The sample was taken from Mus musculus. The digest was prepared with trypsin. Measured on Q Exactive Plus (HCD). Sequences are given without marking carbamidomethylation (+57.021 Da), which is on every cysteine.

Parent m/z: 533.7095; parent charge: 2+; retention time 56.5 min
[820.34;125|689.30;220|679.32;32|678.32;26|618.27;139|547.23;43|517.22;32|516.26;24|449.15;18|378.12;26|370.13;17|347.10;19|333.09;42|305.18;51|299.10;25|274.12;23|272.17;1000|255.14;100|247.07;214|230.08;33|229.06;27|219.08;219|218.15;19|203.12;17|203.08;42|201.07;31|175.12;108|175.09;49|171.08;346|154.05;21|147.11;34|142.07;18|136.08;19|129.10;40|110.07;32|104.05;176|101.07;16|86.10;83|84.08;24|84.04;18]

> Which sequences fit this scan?
N[Deamidated]MMAACDPR
Match confidence: near certain

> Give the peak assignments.
Imm-M: 104.05
internal MA-CO: 175.09
y1: 175.12
internal MA: 203.08
a2: 219.08
b2-H2O: 229.06
b2: 247.07
y2-NH3: 255.14
y2: 272.17
y4++: 274.12
internal ACD: 347.10
b3: 378.12
b4: 449.15
y4: 547.23
y5: 618.27
y6: 689.30
y7: 820.34

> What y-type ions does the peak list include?
y1, y2, y4, y5, y6 and y7.